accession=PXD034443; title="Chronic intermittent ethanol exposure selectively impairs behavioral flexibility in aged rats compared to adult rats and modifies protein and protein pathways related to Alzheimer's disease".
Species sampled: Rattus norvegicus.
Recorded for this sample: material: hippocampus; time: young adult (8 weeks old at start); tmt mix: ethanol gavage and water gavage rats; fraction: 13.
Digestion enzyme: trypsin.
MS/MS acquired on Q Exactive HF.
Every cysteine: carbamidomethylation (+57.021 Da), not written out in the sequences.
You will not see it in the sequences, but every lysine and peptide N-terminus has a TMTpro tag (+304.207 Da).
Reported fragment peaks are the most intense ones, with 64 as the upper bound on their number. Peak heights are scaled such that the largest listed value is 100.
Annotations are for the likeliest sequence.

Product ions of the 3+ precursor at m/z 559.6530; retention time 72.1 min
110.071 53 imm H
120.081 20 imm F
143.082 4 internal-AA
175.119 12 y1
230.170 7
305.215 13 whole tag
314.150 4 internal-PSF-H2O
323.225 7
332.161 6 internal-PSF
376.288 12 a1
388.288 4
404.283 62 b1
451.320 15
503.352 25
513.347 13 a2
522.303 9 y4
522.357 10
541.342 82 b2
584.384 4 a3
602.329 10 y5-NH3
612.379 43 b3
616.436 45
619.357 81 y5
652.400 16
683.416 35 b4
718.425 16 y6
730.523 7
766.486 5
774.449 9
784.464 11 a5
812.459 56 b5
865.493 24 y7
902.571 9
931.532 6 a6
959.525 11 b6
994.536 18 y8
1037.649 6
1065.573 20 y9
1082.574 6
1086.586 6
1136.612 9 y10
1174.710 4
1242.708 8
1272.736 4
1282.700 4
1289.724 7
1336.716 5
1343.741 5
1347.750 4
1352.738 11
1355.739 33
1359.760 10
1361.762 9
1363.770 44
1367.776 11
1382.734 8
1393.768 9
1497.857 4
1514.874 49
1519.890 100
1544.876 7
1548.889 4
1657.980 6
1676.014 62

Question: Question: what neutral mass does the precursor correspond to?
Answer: That works out to 1675.937 Da: (m/z − 1.00728) × 3.

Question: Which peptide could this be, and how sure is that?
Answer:
1. VHAAEFVPSFLR | 99%

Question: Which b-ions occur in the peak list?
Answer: b1, b2, b3, b4, b5 and b6.

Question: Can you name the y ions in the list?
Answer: y1, y4, y5, y6, y7, y8, y9 and y10.

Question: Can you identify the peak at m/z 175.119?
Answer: m/z 175.119 is identified as y1, representing the last residue (R), charge 1+.